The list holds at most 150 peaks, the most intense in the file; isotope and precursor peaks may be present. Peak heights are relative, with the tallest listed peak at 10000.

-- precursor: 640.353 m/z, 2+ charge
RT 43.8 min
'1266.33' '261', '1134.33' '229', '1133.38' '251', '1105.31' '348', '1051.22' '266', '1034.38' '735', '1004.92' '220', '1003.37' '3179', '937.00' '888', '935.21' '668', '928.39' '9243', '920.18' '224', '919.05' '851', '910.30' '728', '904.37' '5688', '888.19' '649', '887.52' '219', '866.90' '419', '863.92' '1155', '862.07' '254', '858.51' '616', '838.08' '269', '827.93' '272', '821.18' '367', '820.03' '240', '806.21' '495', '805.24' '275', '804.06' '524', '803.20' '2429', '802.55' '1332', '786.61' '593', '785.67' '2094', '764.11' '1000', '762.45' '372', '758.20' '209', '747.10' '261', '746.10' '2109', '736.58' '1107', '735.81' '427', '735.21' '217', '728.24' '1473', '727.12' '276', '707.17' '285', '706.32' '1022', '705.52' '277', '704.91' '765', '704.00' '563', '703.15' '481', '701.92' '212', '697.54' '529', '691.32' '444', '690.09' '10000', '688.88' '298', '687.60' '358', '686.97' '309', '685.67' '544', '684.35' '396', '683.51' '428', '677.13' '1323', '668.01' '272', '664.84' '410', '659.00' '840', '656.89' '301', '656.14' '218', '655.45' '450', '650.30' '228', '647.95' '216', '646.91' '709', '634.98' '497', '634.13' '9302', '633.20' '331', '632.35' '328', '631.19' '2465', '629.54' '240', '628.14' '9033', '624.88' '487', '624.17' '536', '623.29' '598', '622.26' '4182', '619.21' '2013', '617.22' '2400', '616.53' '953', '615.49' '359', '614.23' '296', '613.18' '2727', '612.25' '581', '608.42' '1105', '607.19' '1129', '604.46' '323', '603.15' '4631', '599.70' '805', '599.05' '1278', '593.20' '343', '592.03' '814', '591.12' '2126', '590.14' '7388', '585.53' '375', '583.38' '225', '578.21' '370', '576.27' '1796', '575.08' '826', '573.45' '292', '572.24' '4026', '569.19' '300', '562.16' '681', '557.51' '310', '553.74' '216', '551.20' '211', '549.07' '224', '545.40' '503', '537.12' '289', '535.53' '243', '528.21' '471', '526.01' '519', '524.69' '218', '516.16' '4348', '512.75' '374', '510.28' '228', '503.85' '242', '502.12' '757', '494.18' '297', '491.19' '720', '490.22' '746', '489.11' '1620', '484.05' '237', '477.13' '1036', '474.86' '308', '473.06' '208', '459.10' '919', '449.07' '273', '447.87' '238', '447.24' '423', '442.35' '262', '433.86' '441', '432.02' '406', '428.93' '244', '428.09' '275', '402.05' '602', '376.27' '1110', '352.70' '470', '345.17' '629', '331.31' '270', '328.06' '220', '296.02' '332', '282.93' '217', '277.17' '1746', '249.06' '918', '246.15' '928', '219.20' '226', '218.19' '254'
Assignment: LYVTLSSGNVAR
Assignment confidence: confident
PTMs: none
Elemental formula: C56H94N16O18
Matched intensity: 35%
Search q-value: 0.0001
Residues whose order the peaks leave open: L1-Y2, N9-V10, A11-R12
Peak assignments: y2 246.15, y5 516.16, y6 603.15, y7 690.09, y8 803.20, y9 904.37, y10 1003.37, b4 477.13, b5 590.14, b6 677.13, b7 764.11, b8 821.18, b10 1034.38, y3-NH3 328.06, b5-H2O 572.24, a2 249.06, a4 449.07, a5 562.16, y4 or b4-H2O 459.10, p-H2O(2+) 631.19, b5 M+1 591.12, y8 M+1 804.06

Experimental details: The protein sample was treated with trypsin for digestion. Peptides were fragmented with CID and the spectra were recorded on Orbitrap Fusion Lumos. Low-resolution MS/MS; allow 0.5 m/z on fragment masses.